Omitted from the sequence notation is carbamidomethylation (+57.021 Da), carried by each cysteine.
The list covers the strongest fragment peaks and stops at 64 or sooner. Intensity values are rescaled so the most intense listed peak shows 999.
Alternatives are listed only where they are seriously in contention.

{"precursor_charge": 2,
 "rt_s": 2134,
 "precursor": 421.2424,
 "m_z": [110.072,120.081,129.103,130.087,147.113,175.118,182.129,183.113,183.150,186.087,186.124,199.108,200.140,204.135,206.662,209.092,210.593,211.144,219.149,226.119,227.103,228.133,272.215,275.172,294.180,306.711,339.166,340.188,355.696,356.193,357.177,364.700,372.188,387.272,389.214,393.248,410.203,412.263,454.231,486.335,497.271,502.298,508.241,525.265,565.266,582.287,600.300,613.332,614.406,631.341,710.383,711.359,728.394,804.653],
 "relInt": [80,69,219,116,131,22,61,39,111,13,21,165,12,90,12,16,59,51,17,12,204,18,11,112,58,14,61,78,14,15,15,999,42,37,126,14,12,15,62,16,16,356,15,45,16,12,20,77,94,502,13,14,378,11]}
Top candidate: LPELNAGK - near certain, 99%
PTMs: none | Formula: C37H64N10O12 | Calculated monoisotopic mass: 840.4705 Da | Error: -0.3 ppm | Bond coverage: 7 of 7 | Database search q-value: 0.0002 | Measured neutral mass: 840.470 Da | Stretches of unproven order: none
Assigned peaks: y1 (147.11), y2 (204.14), y3 (275.17), y4 (389.21), y5 (502.30), y6 (631.34), y7 (728.39), y7(2+) (364.70), b2 (211.14), b3 (340.19), y1-18 (129.10), y1-17 (130.09), y2-18 (186.12), y4-17 (372.19), y6-18 (613.33), y7-18 (710.38), y7-18(2+) (355.70), y7-17(2+) (356.19), a2 (183.15), internal NA (186.09), internal PE-28 (199.11), internal LN-28 (200.14), internal PE-18 (209.09), internal PE (227.10), internal LN (228.13), internal ELN-18 (339.17), internal ELN (357.18), internal PELN (454.23), internal PELNA (525.27), internal PELNAG (582.29)

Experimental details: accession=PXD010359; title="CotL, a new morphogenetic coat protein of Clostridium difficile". The biological source of the sample is Clostridioides difficile 630. The sample: strain: 630; material: spores; extract: total spore proteins, urea 8 M. The proteins were cleaved with trypsin. The peptide ions were fragmented by HCD; the mass spectrometer was Q Exactive HF.